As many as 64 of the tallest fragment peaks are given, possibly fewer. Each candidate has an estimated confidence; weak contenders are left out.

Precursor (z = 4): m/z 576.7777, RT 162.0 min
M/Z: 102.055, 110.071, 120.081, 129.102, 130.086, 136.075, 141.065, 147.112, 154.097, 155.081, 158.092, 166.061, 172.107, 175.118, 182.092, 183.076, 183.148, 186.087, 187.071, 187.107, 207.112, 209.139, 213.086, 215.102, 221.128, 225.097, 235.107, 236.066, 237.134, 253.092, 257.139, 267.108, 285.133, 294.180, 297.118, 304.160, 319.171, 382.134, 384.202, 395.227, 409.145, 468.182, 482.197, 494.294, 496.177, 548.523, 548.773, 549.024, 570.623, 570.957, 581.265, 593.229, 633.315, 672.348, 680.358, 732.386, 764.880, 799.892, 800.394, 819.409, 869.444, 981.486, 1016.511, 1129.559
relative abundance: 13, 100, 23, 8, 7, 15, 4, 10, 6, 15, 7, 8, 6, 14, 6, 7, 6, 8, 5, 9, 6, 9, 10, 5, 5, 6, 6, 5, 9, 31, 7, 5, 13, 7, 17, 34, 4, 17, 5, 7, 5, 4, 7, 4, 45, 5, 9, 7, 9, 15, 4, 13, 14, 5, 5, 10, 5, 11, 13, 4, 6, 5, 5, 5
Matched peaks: y1+ +K (147.112), y2+ +F (294.180), y3+ +T (395.227), y4+ +V (494.294), y6+ +GE (680.358), y9+ +TAE (981.486), y11++ +HF (633.315), y14++ +AYV (799.892), b2+ +DH (253.092), b3+ +E (382.134), b4+ +N (496.177), b5+ +P (593.229), b5++ (297.118), y1-H2O+ (129.102), y1-NH3+ (130.086), a2+ (225.097), a4+ (468.182), EG internal (187.071), AY-CO internal (207.112), VH-CO internal (209.139), AY internal (235.107), VH internal (237.134), HF-CO internal (257.139), HE internal (267.108), HF internal (285.133), VHF internal (384.202), imm E (102.055), imm H (110.071), imm F (120.081), imm Y (136.075), y14++ 13C (800.394)
ID: DHENPLAYVHFTAEGEVTFK
Probability correct: 0.99
Precursor mass error: -1.8 ppm | Backbone bonds with an ion: 12 of 19 | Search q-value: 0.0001 | Protein: BMA-ENPL-1, isoform b (bma-enpl-1, A0A1P6C609) | Location: 370-389 | Order taken from the database: D1-H2, A7-V9, H10-F11, T12-E14, G15-E16

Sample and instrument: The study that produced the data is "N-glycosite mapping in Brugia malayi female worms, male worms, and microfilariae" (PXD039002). The sample analysed here came from Brugia malayi. Sample details: material: whole worms; time: adult male; treatment: PNGase F deglycosylation in 18O water; extract: total tryptic peptides (no enrichment). The protein sample was treated with trypsin for digestion. Recorded on Q Exactive.